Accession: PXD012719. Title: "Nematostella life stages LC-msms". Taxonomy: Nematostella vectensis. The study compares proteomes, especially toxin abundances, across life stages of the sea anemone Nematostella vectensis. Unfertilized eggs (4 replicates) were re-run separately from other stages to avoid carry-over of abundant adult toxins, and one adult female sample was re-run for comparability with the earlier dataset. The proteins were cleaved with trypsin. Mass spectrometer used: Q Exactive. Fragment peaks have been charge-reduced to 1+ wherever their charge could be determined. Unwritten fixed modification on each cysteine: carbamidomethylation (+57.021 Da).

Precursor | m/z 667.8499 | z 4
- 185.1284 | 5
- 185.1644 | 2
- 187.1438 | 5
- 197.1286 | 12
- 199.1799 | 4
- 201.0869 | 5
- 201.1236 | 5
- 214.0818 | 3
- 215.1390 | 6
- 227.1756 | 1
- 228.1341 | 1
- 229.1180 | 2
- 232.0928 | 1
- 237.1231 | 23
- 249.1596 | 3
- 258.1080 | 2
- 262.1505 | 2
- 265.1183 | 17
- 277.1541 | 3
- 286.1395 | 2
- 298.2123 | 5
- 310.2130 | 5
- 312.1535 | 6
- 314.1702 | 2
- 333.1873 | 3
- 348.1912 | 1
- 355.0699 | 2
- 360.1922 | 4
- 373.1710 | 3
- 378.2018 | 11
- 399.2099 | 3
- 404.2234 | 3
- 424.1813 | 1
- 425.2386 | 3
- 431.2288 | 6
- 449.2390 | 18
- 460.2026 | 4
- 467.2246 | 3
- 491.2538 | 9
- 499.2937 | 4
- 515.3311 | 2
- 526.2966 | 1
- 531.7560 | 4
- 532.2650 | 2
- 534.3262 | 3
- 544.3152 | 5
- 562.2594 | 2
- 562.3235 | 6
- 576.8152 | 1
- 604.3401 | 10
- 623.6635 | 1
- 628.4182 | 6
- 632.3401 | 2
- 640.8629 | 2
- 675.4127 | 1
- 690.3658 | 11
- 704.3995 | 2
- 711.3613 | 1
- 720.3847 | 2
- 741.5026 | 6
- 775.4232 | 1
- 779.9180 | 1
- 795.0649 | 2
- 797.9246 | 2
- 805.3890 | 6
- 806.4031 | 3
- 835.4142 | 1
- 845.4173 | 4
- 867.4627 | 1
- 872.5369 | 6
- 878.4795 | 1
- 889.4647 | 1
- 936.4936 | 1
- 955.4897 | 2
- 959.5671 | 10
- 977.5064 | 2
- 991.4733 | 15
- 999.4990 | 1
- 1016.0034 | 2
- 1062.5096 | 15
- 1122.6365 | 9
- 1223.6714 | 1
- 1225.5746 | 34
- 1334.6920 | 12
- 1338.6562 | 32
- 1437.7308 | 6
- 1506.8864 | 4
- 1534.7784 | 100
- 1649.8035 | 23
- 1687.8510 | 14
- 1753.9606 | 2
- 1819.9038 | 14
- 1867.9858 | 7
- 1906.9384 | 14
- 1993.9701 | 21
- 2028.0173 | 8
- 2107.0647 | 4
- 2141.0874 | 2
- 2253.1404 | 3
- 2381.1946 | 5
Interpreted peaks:
y2 +SR: 262.1505
y3 +H: 399.2099
y5 +KY: 690.3658
y6 +D: 805.3890
y7 +W: 991.4733
y8 +A: 1062.5096
y8++: 531.7560
y9 +Y: 1225.5746
y10 +I: 1338.6562
y11 +V: 1437.7308
y12 +P: 1534.7784
y13 +D: 1649.8035
y15 +GL: 1819.9038
y16 +S: 1906.9384
y17 +S: 1993.9701
y18 +I: 2107.0647
b2 +TY: 265.1183
b3 +L: 378.2018
b4 +A: 449.2390
b5 +I: 562.3235
b6 +I: 675.4127
b3-H2O: 360.1922
b4-H2O: 431.2288
b5-H2O: 544.3152
b20-NH3: 2253.1404
a2: 237.1231
a5: 534.3262
prec++: 1334.6920
int(LA): 185.1284
int(PV): 197.1286
int(II-CO): 199.1799
int(IS): 201.1236
int(SSG-H2O): 214.0818
int(II): 227.1756
int(LD): 229.1180
int(SSG): 232.0928
int(YL-CO): 249.1596
int(YL): 277.1541
int(GLD): 286.1395
int(LAI): 298.2123
int(PVI): 310.2130
int(DPV): 312.1535
int(YLA): 348.1912
int(SGLD): 373.1710
int(LDPV): 425.2386
Top candidate: TYLAIISSGLDPVIYAWDKYHSR (very strong)
PTMs: none | Monoisotopic mass: 2667.3697 Da | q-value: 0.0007 | Protein match: Uncharacterized protein (NEMVEDRAFT_v1g248083, A7SYH4) | Measured neutral mass: 2667.370 Da | Order taken from the database: T1-Y2, G9-L10, K19-Y20, S22-R23